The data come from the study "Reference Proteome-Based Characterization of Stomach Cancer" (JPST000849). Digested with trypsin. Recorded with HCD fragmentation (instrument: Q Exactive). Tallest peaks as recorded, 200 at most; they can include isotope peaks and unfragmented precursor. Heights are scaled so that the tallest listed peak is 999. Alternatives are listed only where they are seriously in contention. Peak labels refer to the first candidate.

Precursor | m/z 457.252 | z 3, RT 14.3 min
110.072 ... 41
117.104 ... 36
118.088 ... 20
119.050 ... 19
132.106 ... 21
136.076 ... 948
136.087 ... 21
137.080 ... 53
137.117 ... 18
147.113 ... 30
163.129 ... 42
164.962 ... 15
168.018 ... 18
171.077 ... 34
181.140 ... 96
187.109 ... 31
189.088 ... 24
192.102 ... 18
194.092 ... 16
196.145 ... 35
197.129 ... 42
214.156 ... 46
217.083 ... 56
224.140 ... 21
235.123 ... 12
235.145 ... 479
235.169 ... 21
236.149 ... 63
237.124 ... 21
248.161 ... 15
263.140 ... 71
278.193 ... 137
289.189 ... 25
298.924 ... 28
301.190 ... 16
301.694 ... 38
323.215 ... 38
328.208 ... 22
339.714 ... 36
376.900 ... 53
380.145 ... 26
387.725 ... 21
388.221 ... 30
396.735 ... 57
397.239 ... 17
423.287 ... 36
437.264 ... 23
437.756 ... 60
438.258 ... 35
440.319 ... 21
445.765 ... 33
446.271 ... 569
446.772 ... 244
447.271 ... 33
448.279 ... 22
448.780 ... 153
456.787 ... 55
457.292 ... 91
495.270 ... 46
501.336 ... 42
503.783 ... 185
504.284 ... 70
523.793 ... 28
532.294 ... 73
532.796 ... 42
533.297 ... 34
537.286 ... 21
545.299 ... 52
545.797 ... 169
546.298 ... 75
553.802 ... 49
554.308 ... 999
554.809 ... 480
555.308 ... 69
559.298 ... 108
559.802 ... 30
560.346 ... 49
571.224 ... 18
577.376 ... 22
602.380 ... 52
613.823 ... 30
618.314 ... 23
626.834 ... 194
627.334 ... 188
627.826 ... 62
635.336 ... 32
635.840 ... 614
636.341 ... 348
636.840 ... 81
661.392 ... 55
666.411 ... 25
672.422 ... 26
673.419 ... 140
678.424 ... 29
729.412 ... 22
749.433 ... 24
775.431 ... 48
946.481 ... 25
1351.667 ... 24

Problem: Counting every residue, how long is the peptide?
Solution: 11 residues.

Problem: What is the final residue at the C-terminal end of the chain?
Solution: Arginine (R).

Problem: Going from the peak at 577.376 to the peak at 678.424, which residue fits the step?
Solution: Between the peaks lies a gap of 101.048, matching threonine (T), for which the residue mass is 101.048.

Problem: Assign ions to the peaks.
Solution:
* 181.140 = y1
* 278.193 = y2
* 440.319 = y3
* 577.376 = y4
* 289.189 = y4²⁺
* 678.424 = y5
* 339.714 = y5²⁺
* 396.735 = y6²⁺
* 446.271 = y7²⁺
* 503.783 = y8²⁺
* 554.308 = y9²⁺
* 635.840 = y10²⁺
* 263.140 = b2
* 163.129 = y1-H2O
* 423.287 = y3-NH3
* 560.346 = y4-NH3
* 661.392 = y5-NH3
* 775.431 = y6-NH3
* 387.725 = y6-H2O²⁺
* 388.221 = y6-NH3²⁺
* 437.264 = y7-H2O²⁺
* 437.756 = y7-NH3²⁺
* 495.270 = y8-NH3²⁺
* 545.299 = y9-H2O²⁺
* 545.797 = y9-NH3²⁺
* 626.834 = y10-H2O²⁺
* 235.145 = a2
* 189.088 = internal-TD-CO
* 217.083 = internal-TD
* 380.145 = internal-YTD
* 397.239 = internal-HR[Label:13C(6)]P
* 110.072 = Imm-H
* 136.076 = Imm-Y
* 137.080 = Imm-Y M+1
* 236.149 = a2 M+1
* 438.258 = y7-NH3²⁺ M+1
* 446.772 = y7²⁺ M+1
* 447.271 = y7²⁺ M+2
* 504.284 = y8²⁺ M+1
* 546.298 = y9-NH3²⁺ M+1
* 554.809 = y9²⁺ M+1
* 555.308 = y9²⁺ M+2
* 627.334 = y10-H2O²⁺ M+1
* 636.341 = y10²⁺ M+1
* 636.840 = y10²⁺ M+2

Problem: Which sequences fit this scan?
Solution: {"VYTDVNTHR[Label:13C(6)]PR[Label:13C(6)]": "secure, 99%"}

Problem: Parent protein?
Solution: Casein kinase II subunit alpha (CSNK2A1, P68400), residues 11 to 21 (other genes whose proteins hold it: 1).

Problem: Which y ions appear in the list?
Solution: y1, y2, y3, y4, y5, y6, y7, y8, y9 and y10.